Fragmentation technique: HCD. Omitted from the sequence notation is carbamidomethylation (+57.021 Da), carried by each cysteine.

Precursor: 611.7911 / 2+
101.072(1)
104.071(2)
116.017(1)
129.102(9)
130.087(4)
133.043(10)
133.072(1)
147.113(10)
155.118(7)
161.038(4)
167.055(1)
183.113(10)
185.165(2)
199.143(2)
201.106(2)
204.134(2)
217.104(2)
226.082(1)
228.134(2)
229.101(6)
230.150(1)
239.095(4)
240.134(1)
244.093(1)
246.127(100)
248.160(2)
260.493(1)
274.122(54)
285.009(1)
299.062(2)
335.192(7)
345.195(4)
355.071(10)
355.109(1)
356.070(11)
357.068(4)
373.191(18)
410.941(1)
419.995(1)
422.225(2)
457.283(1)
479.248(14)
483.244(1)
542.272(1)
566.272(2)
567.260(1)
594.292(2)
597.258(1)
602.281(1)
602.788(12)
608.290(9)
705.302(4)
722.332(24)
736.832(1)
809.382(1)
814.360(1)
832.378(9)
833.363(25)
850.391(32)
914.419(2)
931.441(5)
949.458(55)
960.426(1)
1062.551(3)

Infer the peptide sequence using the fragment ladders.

The neutral mass is 1221.568 Da for the 2+ precursor at m/z 611.7911.

Stepping through the y ions from the C-terminus, beginning from water plus a proton (19.018):
y1 147.113: +128.095 = K
y2 248.160: +101.047 = T
y3 335.192: +87.032 = S
y4 422.225: +87.033 = S
y5 479.248: +57.023 = G
y6 608.290: +129.042 = E
y7 722.332: +114.042 = N
y8 850.391: +128.059 = Q
y9 949.458: +99.067 = V
y10 1062.551: +113.093 = L/I
Subtracting the last y ion from MH+: 160.02 = C(+57.02)

The b series goes from the N-terminus, and its starting value is a proton (1.007):
b2 274.122: +273.115 = maybe C(+57.02) + L/I, or S + W; order not shown
b3 373.191: +99.069 = V

Spectrum assigned to CLVQNEGSSTK (calc. 1221.566 Da). Telling L from I takes more than these masses.

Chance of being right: 99%
Peak annotations: Imm-Q at 101.072, y1-H2O at 129.102, y1-NH3 at 130.087, a1 at 133.043, y1 at 147.113, NE-H2O internal at 226.082, VQ internal at 228.134, y2-H2O at 230.150, NE internal at 244.093, a2 at 246.127, y2 at 248.160, b2 at 274.122, y3 at 335.192, a3 at 345.195, b3 at 373.191, y4 at 422.225, y5 at 479.248, precursor-H2O++ at 602.788, y6 at 608.290, y7-NH3 at 705.302, y7 at 722.332, y8-H2O at 832.378, y8-NH3 at 833.363, y8 at 850.391, y9-H2O at 931.441, y9 at 949.458, y10 at 1062.551